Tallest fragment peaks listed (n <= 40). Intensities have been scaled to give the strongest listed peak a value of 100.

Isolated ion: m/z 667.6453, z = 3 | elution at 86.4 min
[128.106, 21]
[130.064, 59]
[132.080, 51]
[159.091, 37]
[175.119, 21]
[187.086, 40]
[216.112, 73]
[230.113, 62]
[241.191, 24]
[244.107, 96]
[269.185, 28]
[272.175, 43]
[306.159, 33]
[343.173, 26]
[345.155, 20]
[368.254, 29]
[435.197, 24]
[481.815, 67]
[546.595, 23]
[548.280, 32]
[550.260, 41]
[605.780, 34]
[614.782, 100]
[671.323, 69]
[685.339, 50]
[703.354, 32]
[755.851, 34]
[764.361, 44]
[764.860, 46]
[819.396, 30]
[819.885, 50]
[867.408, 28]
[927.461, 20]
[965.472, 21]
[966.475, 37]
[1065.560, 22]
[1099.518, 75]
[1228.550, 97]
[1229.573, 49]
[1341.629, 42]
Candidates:
- GWTQ(+0.98)WIEGDELHLEMR: low
- GWTQWIEGDELHLEMR at M+1: low
Source protein: Retinol-binding protein 1 (RBP1, P09455); Taxon: Homo sapiens
Assignments (best match): 175.119: y1, 306.159: y2, 435.197: y3, 548.280: y4, 685.339: y5, 343.173: y5^2, 927.461: y7, 1099.518: y9, 550.260: y9^2, 1228.550: y10, 614.782: y10^2, 1341.629: y11, 671.323: y11^2, 764.361: y12^2, 244.107: b2, 345.155: b3, 605.780: y10-18^2, 755.851: y12-17^2, 819.885: y13-18^2, 216.112: a2, 159.091: immonium W, 764.860: y12^2 M+1

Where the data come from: The sample derives from Homo sapiens. The digesting enzyme was trypsin. Fragmentation method: HCD.